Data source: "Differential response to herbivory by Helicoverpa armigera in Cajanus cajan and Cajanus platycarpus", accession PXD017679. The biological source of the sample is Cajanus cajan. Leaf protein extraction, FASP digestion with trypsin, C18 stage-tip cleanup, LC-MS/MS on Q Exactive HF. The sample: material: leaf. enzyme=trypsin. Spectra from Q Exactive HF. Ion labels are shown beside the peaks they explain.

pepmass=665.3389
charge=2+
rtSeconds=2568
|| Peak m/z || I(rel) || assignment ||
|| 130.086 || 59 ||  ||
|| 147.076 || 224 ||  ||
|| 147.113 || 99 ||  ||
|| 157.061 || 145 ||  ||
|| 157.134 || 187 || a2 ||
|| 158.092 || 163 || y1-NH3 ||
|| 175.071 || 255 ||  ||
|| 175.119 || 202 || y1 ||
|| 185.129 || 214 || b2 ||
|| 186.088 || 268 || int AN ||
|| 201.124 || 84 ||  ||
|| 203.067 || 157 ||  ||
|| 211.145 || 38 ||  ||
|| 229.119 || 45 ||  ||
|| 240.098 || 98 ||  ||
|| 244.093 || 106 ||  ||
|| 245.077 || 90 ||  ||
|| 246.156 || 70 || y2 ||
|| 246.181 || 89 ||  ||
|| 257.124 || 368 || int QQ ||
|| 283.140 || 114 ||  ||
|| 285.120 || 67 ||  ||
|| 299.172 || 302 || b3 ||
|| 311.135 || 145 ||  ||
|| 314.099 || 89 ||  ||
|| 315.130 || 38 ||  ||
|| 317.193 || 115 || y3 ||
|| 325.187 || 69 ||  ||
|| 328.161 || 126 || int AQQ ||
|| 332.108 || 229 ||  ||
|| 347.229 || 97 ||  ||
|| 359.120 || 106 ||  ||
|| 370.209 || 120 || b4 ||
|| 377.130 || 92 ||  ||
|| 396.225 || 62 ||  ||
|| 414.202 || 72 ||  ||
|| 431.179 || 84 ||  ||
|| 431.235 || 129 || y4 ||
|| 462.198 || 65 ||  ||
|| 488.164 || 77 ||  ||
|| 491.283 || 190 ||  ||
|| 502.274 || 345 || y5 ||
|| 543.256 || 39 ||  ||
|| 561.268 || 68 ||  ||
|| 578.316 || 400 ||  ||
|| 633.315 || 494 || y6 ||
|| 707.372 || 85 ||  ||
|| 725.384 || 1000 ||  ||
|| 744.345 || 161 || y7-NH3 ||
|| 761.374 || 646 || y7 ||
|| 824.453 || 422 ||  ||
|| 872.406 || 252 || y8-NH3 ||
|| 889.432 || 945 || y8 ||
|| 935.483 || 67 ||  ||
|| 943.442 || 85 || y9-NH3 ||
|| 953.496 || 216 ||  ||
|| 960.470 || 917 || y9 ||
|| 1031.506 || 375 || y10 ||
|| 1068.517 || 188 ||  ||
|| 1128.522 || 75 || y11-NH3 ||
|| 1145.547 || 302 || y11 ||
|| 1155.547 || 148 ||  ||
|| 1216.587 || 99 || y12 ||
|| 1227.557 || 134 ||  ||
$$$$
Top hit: IANAAQQMANAAR - 99%
Mods: none
Molecular formula: C53H92N20O18S
Calculated mass: 1328.6619 Da
Bond coverage: 12 of 12
Organism: Cajanus cajan
Observed mass: 1328.663 Da